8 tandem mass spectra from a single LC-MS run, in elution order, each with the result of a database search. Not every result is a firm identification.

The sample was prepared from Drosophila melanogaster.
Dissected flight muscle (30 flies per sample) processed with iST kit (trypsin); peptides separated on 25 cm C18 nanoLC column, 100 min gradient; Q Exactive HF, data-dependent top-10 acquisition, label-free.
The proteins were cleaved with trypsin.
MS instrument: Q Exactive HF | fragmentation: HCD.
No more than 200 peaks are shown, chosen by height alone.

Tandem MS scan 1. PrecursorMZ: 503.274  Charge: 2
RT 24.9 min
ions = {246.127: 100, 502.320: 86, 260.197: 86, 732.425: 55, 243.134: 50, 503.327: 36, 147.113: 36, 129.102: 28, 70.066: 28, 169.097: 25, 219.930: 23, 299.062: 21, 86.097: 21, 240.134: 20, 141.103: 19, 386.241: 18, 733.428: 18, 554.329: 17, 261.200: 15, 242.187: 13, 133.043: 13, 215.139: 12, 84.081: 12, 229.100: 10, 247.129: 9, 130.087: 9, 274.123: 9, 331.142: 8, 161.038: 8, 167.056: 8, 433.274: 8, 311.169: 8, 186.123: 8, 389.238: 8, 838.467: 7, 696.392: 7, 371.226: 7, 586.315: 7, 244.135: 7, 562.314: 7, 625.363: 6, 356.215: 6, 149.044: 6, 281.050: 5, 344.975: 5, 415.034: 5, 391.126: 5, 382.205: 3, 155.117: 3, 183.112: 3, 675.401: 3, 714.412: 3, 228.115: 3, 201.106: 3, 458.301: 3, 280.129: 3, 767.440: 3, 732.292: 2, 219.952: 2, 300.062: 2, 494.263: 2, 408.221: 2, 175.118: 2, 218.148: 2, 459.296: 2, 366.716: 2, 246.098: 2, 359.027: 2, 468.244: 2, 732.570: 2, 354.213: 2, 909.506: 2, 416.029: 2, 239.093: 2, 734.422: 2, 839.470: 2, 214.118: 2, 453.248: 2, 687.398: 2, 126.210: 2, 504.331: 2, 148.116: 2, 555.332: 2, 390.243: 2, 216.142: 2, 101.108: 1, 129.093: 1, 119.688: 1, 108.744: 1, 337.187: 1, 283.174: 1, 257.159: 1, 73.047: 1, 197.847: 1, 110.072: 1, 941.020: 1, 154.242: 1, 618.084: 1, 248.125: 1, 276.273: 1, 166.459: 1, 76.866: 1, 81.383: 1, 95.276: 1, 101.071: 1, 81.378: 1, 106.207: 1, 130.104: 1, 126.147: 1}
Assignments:
* 147.113 = y1+
* 433.274 = y3+
* 562.314 = y4+
* 675.401 = y5+
* 732.425 = y6+
* 366.716 = y6++
* 274.123 = b2+
* 331.142 = b3+
* 129.102 = y1-H2O+
* 130.087 = y1-NH3+
* 714.412 = y6-H2O+
* 133.043 = a1+
* 246.127 = a2+
* 494.263 = prec-H2O++
* 84.081 = imm. K-NH3
* 86.097 = imm. L/I
* 101.108 = imm. K
* 130.104 = y1-H2O+ M+1
* 148.116 = y1+ M+1
* 247.129 = a2+ M+1
* 733.428 = y6+ M+1
Sequence: C[Carbamidomethyl]IGLEK[Carbamidomethyl]TK (toss-up, 60%)

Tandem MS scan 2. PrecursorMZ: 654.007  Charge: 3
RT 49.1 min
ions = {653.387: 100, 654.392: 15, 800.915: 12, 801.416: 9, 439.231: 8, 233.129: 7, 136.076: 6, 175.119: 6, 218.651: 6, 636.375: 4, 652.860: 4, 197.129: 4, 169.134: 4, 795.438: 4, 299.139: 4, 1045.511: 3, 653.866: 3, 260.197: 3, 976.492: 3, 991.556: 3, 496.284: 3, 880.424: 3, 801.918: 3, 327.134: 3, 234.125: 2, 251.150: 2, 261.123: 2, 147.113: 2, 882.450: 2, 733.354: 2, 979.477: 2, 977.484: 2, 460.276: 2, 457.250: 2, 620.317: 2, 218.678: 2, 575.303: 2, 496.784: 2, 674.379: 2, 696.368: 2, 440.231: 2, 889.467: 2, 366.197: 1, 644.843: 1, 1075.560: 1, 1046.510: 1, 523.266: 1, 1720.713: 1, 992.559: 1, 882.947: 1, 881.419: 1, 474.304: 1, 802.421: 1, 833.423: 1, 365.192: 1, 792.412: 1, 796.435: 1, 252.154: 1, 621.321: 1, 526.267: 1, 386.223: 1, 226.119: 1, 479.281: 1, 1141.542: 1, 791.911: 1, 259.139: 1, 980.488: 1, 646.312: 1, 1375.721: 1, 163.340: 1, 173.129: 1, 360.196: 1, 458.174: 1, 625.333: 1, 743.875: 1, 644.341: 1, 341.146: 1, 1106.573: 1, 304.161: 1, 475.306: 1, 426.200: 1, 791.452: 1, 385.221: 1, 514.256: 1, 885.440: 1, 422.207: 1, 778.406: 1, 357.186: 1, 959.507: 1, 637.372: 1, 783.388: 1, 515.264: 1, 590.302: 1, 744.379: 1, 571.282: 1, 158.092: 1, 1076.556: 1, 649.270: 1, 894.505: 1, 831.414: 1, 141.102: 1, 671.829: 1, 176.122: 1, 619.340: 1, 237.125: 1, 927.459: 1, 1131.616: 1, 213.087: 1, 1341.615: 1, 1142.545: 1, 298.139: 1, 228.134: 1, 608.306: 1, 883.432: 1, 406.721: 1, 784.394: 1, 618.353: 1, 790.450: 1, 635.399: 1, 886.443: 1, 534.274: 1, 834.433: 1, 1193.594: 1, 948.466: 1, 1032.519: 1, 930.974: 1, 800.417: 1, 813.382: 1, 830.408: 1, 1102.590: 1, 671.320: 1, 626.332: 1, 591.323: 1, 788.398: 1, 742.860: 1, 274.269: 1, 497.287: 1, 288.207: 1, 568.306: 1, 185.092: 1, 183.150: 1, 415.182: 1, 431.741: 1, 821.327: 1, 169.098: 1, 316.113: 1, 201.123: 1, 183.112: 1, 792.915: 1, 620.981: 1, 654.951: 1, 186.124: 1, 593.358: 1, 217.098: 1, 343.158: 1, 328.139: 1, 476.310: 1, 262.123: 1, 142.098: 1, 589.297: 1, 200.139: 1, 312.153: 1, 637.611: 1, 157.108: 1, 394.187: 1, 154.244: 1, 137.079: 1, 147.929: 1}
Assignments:
* 147.113 = y1+
* 260.197 = y2+
* 460.276 = y4+
* 575.303 = y5+
* 674.379 = y6+
* 889.467 = y8+
* 976.492 = y9+
* 1075.560 = y10+
* 1375.721 = y12+
* 800.915 = y14++
* 882.450 = y15++
* 930.974 = y16++
* 620.981 = y16+++
* 197.129 = b2+
* 360.196 = b3+
* 457.250 = b4+
* 885.440 = b7+
* 743.875 = y13-NH3++
* 791.911 = y14-H2O++
* 792.412 = y14-NH3++
* 439.231 = b4-H2O+
* 1141.542 = b10-NH3+
* 571.282 = b10-NH3++
* 169.134 = a2+
* 316.113 = int. DAE
* 341.146 = int. PQD
* 415.182 = int. VDAE
* 526.267 = int. PQDK[Carbamidomethyl]
* 625.333 = int. PQDK[Carbamidomethyl]V
* 136.076 = imm. Y
* 137.079 = imm. Y M+1
* 440.231 = b4-H2O+ M+1
* 626.332 = int. PQDK[Carbamidomethyl]V M+1
* 744.379 = y13-NH3++ M+1
* 792.915 = y14-NH3++ M+1
* 801.416 = y14++ M+1
* 801.918 = y14++ M+2
* 802.421 = y14++ M+3
* 882.947 = y15++ M+1
* 886.443 = b7+ M+1
* 1076.556 = y10+ M+1
* 1142.545 = b10-NH3+ M+1
Sequence: VPYPQDK[Carbamidomethyl]VSSQVDAEIK (likely, 70%)

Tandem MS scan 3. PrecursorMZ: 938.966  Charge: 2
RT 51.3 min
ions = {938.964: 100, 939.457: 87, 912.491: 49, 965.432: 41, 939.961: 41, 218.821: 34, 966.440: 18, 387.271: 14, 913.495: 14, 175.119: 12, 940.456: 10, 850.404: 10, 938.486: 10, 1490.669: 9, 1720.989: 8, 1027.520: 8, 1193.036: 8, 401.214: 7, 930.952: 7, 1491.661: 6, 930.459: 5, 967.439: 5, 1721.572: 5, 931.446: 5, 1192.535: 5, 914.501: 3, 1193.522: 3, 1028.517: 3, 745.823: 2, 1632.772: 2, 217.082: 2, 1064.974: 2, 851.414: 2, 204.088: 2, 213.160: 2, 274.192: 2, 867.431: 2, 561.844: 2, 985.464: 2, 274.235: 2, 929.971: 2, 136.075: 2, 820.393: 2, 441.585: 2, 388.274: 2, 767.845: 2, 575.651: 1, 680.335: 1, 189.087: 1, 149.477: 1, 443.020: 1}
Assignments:
* 175.119 = y1+
* 274.192 = y2+
* 387.271 = y3+
* 912.491 = y8+
* 1027.520 = y9+
* 213.160 = b2+
* 850.404 = b7+
* 965.432 = b8+
* 1490.669 = b13+
* 745.823 = b13++
* 930.459 = prec-NH3++
* 938.964 = prec++
* 136.075 = imm. Y
* 388.274 = y3+ M+1
* 851.414 = b7+ M+1
* 913.495 = y8+ M+1
* 914.501 = y8+ M+2
* 966.440 = b8+ M+1
* 967.439 = b8+ M+2
* 1028.517 = y9+ M+1
* 1491.661 = b13+ M+1
Sequence: VLYSHLDDPANQDIVR with a sodium ion in place of a proton (+21.982 Da) (unlocalised) (toss-up, 40%)

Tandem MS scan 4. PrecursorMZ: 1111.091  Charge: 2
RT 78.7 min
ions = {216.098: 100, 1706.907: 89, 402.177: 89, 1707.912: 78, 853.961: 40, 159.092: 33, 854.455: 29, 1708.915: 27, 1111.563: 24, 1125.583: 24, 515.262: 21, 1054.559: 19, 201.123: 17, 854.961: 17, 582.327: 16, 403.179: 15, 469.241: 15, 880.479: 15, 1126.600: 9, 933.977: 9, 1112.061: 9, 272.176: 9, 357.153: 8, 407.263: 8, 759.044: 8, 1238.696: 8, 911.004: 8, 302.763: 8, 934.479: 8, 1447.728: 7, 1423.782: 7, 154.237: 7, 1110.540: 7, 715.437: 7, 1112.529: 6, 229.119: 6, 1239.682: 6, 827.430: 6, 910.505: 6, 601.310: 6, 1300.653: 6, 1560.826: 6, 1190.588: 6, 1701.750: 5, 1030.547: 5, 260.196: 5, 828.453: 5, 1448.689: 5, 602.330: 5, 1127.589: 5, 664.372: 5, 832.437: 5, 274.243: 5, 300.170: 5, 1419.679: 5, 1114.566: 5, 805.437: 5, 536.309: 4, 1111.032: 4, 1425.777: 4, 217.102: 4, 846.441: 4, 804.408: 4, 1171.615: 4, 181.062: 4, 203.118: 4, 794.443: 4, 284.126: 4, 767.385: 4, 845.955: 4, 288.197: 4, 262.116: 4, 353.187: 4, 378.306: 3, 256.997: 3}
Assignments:
* 260.196 = y2+
* 407.263 = y3+
* 536.309 = y4+
* 664.372 = y5+
* 827.430 = y6+
* 1054.559 = y8+
* 1125.583 = y9+
* 1238.696 = y10+
* 1423.782 = y11+
* 805.437 = y13++
* 1706.907 = y14+
* 853.961 = y14++
* 910.505 = y15++
* 216.098 = b2+
* 402.177 = b3+
* 515.262 = b4+
* 272.176 = int. WL-CO
* 284.126 = int. PAD
* 300.170 = int. WL
* 469.241 = int. PADK[Carbamidomethyl]
* 582.327 = int. PADK[Carbamidomethyl]L
* 159.092 = imm. W
* 217.102 = b2+ M+1
* 403.179 = b3+ M+1
* 911.004 = y15++ M+1
* 1707.912 = y14+ M+1
* 1708.915 = y14+ M+2
Sequence: SQWLPADK[Carbamidomethyl]LANLYQEFIK (likely, 75%)

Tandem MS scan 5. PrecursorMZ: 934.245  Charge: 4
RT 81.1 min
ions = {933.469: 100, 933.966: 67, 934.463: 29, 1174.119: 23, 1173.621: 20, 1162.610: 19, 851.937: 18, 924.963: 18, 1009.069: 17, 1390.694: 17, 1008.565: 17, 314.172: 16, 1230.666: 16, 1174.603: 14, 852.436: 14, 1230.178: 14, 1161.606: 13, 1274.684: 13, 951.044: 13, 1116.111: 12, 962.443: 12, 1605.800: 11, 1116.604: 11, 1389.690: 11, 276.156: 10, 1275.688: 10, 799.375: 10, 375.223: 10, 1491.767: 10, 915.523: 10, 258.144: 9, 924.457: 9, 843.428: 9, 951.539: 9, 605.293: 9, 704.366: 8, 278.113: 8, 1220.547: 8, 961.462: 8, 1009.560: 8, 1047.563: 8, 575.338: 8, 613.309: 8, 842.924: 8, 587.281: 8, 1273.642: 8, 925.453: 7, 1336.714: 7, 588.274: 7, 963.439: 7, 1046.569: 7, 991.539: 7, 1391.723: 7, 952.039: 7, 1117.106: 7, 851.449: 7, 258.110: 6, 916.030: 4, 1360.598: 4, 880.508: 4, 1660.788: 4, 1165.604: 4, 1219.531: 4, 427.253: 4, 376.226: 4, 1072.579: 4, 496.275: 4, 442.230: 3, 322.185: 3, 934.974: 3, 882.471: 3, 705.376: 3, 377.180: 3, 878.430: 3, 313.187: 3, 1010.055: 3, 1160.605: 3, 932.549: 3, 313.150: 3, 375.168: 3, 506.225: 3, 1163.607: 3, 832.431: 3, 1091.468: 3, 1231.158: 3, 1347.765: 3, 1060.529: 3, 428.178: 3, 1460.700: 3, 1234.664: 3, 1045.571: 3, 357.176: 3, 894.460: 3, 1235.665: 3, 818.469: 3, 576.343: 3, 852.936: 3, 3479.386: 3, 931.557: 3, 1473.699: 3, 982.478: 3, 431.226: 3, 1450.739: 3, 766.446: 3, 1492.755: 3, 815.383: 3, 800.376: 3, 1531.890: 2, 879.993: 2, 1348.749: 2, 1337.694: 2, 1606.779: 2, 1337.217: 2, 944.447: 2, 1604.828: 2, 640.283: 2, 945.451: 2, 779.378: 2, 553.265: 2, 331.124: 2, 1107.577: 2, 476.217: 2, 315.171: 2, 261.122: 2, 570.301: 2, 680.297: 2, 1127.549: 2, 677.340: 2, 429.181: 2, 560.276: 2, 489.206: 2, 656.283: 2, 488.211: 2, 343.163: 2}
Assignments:
* 496.275 = y4+
* 991.539 = y9+
* 1234.664 = y11+
* 1347.765 = y12+
* 1531.890 = y14+
* 766.446 = y14++
* 879.993 = y16++
* 915.523 = y17++
* 951.044 = y18++
* 1008.565 = y19++
* 1072.579 = y20++
* 1116.111 = y21++
* 1173.621 = y22++
* 1230.178 = y23++
* 1336.714 = y25++
* 506.225 = b4+
* 605.293 = b5+
* 704.366 = b6+
* 832.431 = b7+
* 961.462 = b8+
* 1060.529 = b9+
* 1273.642 = b11+
* 1107.577 = y21-NH3++
* 488.211 = b4-H2O+
* 489.206 = b4-NH3+
* 587.281 = b5-H2O+
* 588.274 = b5-NH3+
* 815.383 = b7-NH3+
* 944.447 = b8-NH3+
* 933.469 = a8+
* 258.110 = int. DAA
* 258.144 = int. GVT
* 313.187 = int. NVV
* 331.124 = int. DSQ
* 343.163 = int. EVN
* 357.176 = int. VQE
* 377.180 = int. VYN
* 442.230 = int. EVNV
* 916.030 = y17++ M+1
* 945.451 = b8-NH3+ M+1
* 951.539 = y18++ M+1
* 952.039 = y18++ M+2
* 1009.069 = y19++ M+1
* 1116.604 = y21++ M+1
* 1117.106 = y21++ M+2
* 1174.119 = y22++ M+1
* 1235.665 = y11+ M+1
* 1337.217 = y25++ M+1
Sequence: EVYNVVQEVNVLDSQDAANLALLSRPELGVTFTK selected as M+2 (near certain, 99%)
Mods: none; Backbone bonds with an ion: 19 of 33; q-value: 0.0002

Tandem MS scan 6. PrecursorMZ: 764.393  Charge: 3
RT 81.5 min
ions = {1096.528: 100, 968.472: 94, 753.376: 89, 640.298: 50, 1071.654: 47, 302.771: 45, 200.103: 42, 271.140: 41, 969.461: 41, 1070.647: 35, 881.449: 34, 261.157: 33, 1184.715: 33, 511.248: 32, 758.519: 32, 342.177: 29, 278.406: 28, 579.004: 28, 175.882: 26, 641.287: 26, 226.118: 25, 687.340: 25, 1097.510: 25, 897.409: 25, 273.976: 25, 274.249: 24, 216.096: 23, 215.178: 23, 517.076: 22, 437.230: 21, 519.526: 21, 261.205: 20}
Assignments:
* 261.157 = y2+
* 511.248 = y4+
* 640.298 = y5+
* 753.376 = y6+
* 881.449 = y7+
* 968.472 = y8+
* 1096.528 = b9+
* 687.340 = b6-H2O+
Sequence: AKFQTEVYELLSQIESYNK selected as M+1 (very likely, 90%)
Mods: none; Backbone bonds with an ion: 7 of 18; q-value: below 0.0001; Organism: Drosophila melanogaster

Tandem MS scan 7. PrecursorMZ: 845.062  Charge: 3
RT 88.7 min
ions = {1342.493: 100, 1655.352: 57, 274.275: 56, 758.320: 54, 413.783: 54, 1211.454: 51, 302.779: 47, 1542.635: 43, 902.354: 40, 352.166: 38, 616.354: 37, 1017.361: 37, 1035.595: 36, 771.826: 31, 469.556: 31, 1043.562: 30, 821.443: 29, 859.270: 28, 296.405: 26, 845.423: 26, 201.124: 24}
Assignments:
* 902.354 = y7+
* 1017.361 = y8+
* 1211.454 = y10+
* 1342.493 = y11+
* 1542.635 = y13+
* 352.166 = b3+
Sequence: FGFIALDLLSIMGHDSGEYMC[Carbamidomethyl]R selected as M+1 (very likely, 90%)
Mods: carbamidomethylation on C21; Backbone bonds with an ion: 6 of 21; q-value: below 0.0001; Organism: Drosophila melanogaster

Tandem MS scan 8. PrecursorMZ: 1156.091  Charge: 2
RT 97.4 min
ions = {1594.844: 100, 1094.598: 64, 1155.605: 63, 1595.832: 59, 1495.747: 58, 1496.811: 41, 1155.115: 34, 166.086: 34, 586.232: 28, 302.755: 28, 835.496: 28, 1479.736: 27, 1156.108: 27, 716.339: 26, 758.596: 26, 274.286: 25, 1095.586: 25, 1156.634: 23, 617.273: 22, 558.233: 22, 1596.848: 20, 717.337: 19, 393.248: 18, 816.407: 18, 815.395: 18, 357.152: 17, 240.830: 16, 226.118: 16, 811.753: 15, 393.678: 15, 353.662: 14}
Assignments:
* 393.248 = y3+
* 835.496 = y7+
* 1094.598 = y10+
* 1495.747 = y13+
* 1594.844 = y14+
* 716.339 = b6+
* 815.395 = b7+
* 357.152 = b3-H2O+
* 586.232 = b5-NH3+
* 717.337 = b6+ M+1
Sequence: VM[Oxidation]QNNIVQC[Carbamidomethyl]LGAMLDTIVFK selected as M+1 (very likely, 90%)
Mods: oxidation on M2 and carbamidomethylation on C9; Backbone bonds with an ion: 5 of 19; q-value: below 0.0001; Organism: Drosophila melanogaster